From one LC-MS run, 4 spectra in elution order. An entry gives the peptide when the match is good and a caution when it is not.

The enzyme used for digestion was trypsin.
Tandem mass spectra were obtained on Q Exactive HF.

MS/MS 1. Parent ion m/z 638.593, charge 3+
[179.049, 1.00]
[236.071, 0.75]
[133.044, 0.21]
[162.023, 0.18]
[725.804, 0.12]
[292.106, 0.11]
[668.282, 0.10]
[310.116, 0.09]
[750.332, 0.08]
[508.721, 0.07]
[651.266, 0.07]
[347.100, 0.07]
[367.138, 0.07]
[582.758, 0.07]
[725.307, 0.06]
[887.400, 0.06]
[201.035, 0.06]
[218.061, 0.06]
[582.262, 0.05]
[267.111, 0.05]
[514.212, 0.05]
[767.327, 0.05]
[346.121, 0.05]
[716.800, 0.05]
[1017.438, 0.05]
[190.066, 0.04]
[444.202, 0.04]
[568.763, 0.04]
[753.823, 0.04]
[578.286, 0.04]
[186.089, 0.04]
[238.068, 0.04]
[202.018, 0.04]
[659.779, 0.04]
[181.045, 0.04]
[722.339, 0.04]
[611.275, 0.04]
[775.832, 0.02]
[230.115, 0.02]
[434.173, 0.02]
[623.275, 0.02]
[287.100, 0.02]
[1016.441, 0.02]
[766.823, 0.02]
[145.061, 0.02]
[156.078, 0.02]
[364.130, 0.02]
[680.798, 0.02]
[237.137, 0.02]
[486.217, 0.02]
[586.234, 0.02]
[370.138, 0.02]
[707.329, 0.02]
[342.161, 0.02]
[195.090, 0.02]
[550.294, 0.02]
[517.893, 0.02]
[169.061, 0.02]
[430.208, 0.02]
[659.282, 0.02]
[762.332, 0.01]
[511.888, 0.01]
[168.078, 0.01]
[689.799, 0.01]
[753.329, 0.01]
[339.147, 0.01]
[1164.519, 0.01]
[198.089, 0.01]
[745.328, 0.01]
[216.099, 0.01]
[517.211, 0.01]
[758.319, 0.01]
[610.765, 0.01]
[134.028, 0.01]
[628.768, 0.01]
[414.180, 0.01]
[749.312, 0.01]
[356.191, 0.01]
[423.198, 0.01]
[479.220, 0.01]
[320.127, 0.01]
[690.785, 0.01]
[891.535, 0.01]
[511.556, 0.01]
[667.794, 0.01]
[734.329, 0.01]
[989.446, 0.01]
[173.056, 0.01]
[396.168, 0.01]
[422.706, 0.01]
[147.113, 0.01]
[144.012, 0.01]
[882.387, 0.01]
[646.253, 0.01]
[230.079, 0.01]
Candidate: GDHGFHVHEFGDNTQGC(+57.02) (99%)
Ions assigned: 133.04 [Imm-C(cam)], 145.06 [a(2)], 173.06 [b(2)], 179.05 [y(1)], 186.09 [QG internal], 195.09 [HG internal], 198.09 [NT-H2O internal], 216.10 [NT internal], 218.06 [y(2)-H2O], 230.08 [DN internal], 230.12 [TQ internal], 236.07 [y(2)], 237.14 [HV internal], 267.11 [HE internal], 287.10 [GDN internal], 292.11 [b(3)-H2O], 310.12 [b(3)], 320.13 [FGD internal], 342.16 [HGF internal], 346.12 [y(3)-H2O], 347.10 [y(3)-NH3], 364.13 [y(3)], 367.14 [b(4)], 396.17 [HEF-H2O internal], 414.18 [HEF internal], 444.20 [b(8)^2+], 479.22 [HGFH internal], 508.72 [b(9)^2+], 514.21 [b(5)], 582.26 [b(10)^2+], 610.77 [b(11)^2+], 623.28 [a(6)], 651.27 [b(6)], 659.28 [b(12)-H2O^2+], 668.28 [b(12)^2+], 716.80 [b(13)-NH3^2+], 722.34 [a(7)], 725.31 [b(13)^2+], 750.33 [b(7)], 766.82 [b(14)-H2O^2+], 775.83 [b(14)^2+], 887.40 [b(8)], 1016.44 [b(9)]

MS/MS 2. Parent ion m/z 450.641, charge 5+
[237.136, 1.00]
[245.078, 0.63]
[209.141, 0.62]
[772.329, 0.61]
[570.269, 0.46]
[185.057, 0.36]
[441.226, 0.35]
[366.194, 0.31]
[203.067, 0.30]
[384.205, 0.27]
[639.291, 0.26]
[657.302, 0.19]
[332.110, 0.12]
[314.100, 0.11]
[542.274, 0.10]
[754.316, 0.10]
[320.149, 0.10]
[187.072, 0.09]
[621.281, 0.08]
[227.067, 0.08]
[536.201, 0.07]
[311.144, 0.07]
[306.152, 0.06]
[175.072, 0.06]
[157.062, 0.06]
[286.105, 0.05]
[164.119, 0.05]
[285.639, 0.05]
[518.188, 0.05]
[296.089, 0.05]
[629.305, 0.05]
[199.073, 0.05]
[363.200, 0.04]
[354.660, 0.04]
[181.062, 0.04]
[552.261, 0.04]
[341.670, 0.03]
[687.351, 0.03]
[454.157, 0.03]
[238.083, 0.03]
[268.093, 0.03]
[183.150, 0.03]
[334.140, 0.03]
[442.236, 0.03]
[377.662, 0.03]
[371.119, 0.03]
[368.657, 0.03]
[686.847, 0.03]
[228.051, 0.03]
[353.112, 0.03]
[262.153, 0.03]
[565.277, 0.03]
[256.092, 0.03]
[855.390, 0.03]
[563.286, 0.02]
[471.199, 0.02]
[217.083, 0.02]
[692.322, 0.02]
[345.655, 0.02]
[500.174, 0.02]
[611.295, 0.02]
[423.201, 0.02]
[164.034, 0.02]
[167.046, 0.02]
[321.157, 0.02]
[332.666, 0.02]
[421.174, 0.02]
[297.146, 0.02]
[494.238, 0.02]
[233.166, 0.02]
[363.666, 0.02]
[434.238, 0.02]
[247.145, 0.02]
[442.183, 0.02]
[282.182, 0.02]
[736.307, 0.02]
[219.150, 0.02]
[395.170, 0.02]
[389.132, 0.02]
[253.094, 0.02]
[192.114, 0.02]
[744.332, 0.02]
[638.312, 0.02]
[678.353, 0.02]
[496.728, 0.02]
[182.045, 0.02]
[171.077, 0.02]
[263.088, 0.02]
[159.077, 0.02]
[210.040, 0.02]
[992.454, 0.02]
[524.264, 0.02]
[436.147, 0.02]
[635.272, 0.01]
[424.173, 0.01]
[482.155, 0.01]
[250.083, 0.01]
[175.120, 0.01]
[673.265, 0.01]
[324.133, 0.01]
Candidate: AAVHDAALKPLAVHYEQ(+0.98)ATSR (90%)
Ions assigned: 175.12 [y(1)], 262.15 [y(2)], 363.20 [y(3)], 366.19 [b(8)-H2O^2+], 434.24 [y(4)], 494.24 [b(5)], 496.73 [y(8)^2+], 563.29 [y(5)], 565.28 [b(6)], 686.85 [y(12)^2+], 687.35 [y(12)^2+ 13C], 692.32 [y(6)], 855.39 [y(7)], 992.45 [y(8)]

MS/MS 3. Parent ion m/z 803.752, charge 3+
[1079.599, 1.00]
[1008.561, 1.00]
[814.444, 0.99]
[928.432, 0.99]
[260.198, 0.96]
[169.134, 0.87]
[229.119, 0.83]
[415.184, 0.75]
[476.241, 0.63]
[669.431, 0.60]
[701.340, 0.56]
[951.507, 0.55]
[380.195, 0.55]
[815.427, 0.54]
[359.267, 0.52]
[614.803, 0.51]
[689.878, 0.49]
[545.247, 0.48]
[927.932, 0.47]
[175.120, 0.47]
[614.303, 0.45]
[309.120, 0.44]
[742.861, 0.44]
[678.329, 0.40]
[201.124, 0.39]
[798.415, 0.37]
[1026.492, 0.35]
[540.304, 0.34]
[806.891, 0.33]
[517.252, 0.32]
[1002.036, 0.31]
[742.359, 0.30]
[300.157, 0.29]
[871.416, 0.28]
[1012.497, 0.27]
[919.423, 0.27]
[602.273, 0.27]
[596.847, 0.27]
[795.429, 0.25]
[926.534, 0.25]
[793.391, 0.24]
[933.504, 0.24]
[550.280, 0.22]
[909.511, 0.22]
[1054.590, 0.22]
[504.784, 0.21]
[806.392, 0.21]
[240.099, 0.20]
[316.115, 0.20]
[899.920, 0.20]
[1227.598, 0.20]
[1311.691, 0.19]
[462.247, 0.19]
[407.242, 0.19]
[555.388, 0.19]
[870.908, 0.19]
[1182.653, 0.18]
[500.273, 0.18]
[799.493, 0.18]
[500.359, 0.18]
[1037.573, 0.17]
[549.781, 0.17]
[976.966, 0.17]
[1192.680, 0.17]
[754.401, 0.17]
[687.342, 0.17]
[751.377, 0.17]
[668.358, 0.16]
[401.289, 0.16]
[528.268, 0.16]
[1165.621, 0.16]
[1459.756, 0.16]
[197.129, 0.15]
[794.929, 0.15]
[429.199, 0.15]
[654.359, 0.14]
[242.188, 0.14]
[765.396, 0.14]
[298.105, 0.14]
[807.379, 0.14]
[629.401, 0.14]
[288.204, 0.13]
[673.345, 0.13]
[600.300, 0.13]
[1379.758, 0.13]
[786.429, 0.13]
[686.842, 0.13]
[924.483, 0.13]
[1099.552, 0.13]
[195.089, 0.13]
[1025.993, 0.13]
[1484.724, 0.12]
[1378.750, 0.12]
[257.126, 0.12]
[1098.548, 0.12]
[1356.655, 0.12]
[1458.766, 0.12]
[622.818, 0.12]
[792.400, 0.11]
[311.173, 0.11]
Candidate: GD(-18.01)GPVHGVIHFEQQQEGGPVVLK (80%)
Ions assigned: 242.19 [y(2)-H2O], 260.20 [y(2)], 309.12 [b(4)], 311.17 [GGPV internal], 359.27 [y(3)], 407.24 [HGVI internal], 476.24 [b(10)^2+], 517.25 [a(6)], 545.25 [b(6)], 549.78 [b(11)^2+], 550.28 [b(11)^2+ 13C], 555.39 [y(5)], 602.27 [b(7)], 614.30 [b(12)^2+], 614.80 [b(12)^2+ 13C], 669.43 [y(7)], 673.35 [a(8)], 678.33 [b(13)^2+], 701.34 [b(8)], 742.36 [b(14)^2+], 742.86 [b(14)^2+ 13C], 798.42 [y(14)^2+], 806.39 [b(15)^2+], 806.89 [b(15)^2+ 13C], 870.91 [b(16)^2+], 871.42 [b(16)^2+ 13C], 909.51 [y(9)-NH3], 919.42 [b(18)-NH3^2+], 924.48 [y(17)-NH3^2+], 926.53 [y(9)], 927.93 [b(18)^2+], 928.43 [b(18)^2+ 13C], 1025.99 [b(20)^2+], 1037.57 [y(10)-NH3], 1054.59 [y(10)], 1098.55 [b(11)], 1099.55 [b(11) 13C], 1165.62 [y(11)-NH3], 1182.65 [y(11)], 1227.60 [b(12)], 1311.69 [y(12)], 1458.77 [y(13)]

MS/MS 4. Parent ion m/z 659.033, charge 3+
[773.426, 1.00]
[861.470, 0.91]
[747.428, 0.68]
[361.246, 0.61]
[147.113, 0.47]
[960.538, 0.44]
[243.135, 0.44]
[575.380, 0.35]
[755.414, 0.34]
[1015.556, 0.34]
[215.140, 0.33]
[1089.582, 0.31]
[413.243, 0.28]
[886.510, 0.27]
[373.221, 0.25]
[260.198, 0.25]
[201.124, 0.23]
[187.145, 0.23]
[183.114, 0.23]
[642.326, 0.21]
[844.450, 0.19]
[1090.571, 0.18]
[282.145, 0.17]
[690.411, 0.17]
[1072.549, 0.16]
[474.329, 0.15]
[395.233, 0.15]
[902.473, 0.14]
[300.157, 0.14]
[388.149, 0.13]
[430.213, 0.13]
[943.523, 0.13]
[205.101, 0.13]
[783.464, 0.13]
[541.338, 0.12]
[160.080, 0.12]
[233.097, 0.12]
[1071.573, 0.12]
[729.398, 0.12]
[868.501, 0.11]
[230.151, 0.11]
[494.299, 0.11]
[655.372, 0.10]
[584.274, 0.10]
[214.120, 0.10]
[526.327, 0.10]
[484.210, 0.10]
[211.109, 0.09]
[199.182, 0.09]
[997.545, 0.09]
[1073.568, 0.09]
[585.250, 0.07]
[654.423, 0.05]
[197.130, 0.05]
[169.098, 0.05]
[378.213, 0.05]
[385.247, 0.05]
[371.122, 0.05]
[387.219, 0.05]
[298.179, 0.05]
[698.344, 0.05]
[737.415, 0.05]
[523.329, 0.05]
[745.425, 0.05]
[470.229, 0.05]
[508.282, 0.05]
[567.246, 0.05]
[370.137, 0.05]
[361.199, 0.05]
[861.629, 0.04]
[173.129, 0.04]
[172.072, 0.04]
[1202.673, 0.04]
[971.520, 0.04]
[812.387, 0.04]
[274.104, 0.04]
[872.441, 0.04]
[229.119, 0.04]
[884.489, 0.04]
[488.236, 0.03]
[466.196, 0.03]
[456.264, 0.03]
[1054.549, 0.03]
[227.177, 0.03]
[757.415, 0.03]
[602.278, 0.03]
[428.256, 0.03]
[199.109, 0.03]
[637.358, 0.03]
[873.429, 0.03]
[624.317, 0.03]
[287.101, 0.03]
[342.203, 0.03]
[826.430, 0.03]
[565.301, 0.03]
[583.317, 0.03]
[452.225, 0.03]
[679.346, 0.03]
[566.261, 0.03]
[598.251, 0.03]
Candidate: MTKPTTIIEVNGDTITIK (99%)
Ions assigned: 147.11 [y(1)], 172.07 [NG internal], 187.15 [TI-CO internal], 197.13 [TI-H2O internal], 199.11 [PT internal], 199.18 [II-CO internal], 201.12 [EV-CO internal], 205.10 [a(2)], 211.11 [EV-H2O internal], 214.12 [VN internal], 215.14 [TI internal], 227.18 [II internal], 229.12 [EV internal], 230.15 [TK internal], 233.10 [b(2)], 243.14 [IE internal], 260.20 [y(2)], 274.10 [GDT internal], 282.15 [PTT-H2O internal], 287.10 [NGD internal], 300.16 [PTT internal], 342.20 [IEV internal], 361.25 [y(3)], 378.21 [b(7)-H2O^2+], 387.22 [b(7)^2+], 388.15 [NGDT internal], 413.24 [PTTI internal], 428.26 [TKPT internal], 474.33 [y(4)], 508.28 [b(9)^2+], 526.33 [PTTII internal], 575.38 [y(5)], 642.33 [b(6)-H2O], 655.37 [PTTIIE internal], 690.41 [y(6)], 747.43 [y(7)], 755.41 [b(7)-H2O], 773.43 [b(7)], 844.45 [y(8)-NH3], 861.47 [y(8)], 868.50 [b(8)-H2O], 886.51 [b(8)], 943.52 [y(9)-NH3], 960.54 [y(9)], 997.55 [b(9)-H2O], 1015.56 [b(9)], 1071.57 [y(10)-H2O], 1072.55 [y(10)-NH3], 1089.58 [y(10)], 1202.67 [y(11)]